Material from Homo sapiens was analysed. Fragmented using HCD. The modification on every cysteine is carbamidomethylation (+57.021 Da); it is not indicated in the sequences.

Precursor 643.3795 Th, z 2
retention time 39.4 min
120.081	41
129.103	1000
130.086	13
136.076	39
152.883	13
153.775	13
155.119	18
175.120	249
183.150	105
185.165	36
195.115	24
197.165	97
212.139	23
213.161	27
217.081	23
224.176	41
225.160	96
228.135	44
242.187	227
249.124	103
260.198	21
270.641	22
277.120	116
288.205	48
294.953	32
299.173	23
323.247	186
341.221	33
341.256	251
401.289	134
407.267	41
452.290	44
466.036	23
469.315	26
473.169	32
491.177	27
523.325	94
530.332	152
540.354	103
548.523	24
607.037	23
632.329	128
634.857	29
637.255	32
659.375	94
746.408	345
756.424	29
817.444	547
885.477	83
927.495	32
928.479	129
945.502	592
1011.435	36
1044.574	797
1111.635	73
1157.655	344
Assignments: 175.120 -> y1; 288.205 -> y2; 401.289 -> y3; 530.332 -> y4; 659.375 -> y5; 746.408 -> y6; 817.444 -> y7; 945.502 -> y8; 1044.574 -> y9; 1157.655 -> y10; 242.187 -> b2; 341.256 -> b3; 469.315 -> b4; 540.354 -> b5; 756.424 -> b7; 885.477 -> b8; 1111.635 -> b10; 927.495 -> y8-H2O; 928.479 -> y8-NH3; 224.176 -> b2-H2O; 225.160 -> b2-NH3; 323.247 -> b3-H2O; 452.290 -> b4-NH3; 523.325 -> b5-NH3; 185.165 -> int(LV-CO); 213.161 -> int(LV); 217.081 -> int(SE); 228.135 -> int(VQ); 299.173 -> int(VQA); 341.221 -> int(LVQ)
What it could be:
* KLVQASEELLR 99%
PTMs: none; Calculated monoisotopic mass: 1284.7402 Da; Matched intensity: 70%; Source protein: Nucleoside diphosphate kinase 3 (NME3, Q13232); Location: 56-66; Order not shown by the fragments: none